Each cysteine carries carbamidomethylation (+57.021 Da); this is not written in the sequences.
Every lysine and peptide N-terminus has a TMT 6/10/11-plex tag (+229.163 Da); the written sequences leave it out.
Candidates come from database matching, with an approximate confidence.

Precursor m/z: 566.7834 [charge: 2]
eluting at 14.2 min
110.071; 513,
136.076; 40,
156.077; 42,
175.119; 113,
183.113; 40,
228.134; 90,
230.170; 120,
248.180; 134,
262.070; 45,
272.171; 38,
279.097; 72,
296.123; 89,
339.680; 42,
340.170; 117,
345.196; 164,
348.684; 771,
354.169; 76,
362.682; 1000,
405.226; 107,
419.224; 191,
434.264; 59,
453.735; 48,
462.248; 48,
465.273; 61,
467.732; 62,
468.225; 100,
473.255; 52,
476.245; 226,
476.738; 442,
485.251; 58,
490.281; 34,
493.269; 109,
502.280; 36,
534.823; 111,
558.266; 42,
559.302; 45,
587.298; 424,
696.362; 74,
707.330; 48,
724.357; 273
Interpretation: DQNHLNY
Reliability: 0.95
Theoretical neutral mass: 1131.5512 Da
Precursor mass error: +0.9 ppm
Bonds covered: 6 of 6
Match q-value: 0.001
Protein match: CoB--CoM heterodisulfide reductase iron-sulfur subunit A family protein (DQK91_00235, A0A6P1ZKR0)
Measured neutral mass: 1131.552 Da
Residues whose order the peaks leave open: none
Fragment matches:
362.682: b4^2
110.071: H immonium
587.298: b3
724.357: b4
476.245: b6^2
419.224: b5^2
345.196: b1
230.170: whole tag
228.134: int. LN
296.123: y2
354.169: b4-NH3^2
696.362: a4
279.097: y2-NH3
467.732: b6-NH3^2
473.255: b2
707.330: b4-NH3
559.302: a3
558.266: p-NH3^2
136.076: Y immonium

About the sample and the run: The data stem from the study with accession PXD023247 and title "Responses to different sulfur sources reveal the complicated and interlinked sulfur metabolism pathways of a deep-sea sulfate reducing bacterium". The sample under study is from Oceanidesulfovibrio marinus. The sample: run type: fraction series; strain: CS1; material: cells. The digestion used trypsin. Instrument and fragmentation method: Q Exactive Plus, HCD.